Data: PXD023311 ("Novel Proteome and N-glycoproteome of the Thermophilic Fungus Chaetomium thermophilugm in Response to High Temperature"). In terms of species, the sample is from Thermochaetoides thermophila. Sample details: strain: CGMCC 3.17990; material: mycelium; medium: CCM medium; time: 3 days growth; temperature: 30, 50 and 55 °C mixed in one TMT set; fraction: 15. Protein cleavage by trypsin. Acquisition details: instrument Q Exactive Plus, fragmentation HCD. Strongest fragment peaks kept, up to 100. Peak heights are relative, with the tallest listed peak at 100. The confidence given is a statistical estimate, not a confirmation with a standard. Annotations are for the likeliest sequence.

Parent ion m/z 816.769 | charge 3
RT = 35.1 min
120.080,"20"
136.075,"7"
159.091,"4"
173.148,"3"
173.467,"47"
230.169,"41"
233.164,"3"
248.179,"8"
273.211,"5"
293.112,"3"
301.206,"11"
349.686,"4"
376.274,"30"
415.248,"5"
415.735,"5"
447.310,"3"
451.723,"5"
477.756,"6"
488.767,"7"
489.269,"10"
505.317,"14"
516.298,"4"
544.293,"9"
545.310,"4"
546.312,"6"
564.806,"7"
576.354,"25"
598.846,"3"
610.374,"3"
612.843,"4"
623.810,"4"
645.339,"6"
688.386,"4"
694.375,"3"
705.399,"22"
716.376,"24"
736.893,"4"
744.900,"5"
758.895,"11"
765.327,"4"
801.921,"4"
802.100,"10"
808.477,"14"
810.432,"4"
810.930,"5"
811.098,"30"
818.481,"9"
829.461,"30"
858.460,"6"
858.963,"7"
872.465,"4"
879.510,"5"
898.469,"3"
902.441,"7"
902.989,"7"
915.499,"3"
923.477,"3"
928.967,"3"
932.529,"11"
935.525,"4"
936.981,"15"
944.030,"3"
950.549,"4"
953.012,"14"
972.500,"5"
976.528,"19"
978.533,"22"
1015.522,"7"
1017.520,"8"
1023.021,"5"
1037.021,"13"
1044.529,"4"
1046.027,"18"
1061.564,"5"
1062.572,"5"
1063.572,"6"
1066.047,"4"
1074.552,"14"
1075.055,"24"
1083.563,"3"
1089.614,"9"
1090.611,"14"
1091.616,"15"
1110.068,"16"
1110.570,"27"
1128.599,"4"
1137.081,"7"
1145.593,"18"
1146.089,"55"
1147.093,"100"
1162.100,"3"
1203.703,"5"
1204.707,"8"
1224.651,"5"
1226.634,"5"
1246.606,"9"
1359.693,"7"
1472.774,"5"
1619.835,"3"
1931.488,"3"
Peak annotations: 376.274 y1+ +K(+229.16); 505.317 y2+ +E; 576.354 y3+ +A; 705.399 y4+ +E; 818.481 y5+ +L; 932.529 y6+ +N; 1246.606 y8+ +YE(+21.98); 623.810 y8++; 1359.693 y9+ +L; 1472.774 y10+ +L; 736.893 y10++; 1619.835 y11+ +F; 810.432 y11++; 953.012 y14++ +TAL; 1074.552 y16++ +NE; 301.206 b1+ +(+229.16)-A; 415.248 b2+ +N; 544.293 b3+ +E; 645.339 b4+ +T; 716.376 b5+ +A; 829.461 b6+ +L; 976.528 b7+ +F; 1089.614 b8+ +L; 915.499 y6-NH3+; 801.921 y11-NH3++; 858.460 y12-NH3++; 1066.047 y16-NH3++; 273.211 a1+; 516.298 a3+; 811.098 precursor-NH3+++; 1224.651 precursor++; 120.080 imm(F); 136.075 imm(Y); 230.169 tag ion; 810.930 y11++ isotope; 858.963 y12-NH3++ isotope; 1075.055 y16++ isotope
Hits: {"(+229.16)-ANETALFLLYENLEAEK(+229.16) with a sodium ion in place of a proton (+21.982 Da) (unlocalised)": 0.90}
Source protein: K Homology domain-containing protein (CTHT_0025510, G0S5Z9)
Taxon: Chaetomium thermophilum
Measured neutral mass: 2447.285 Da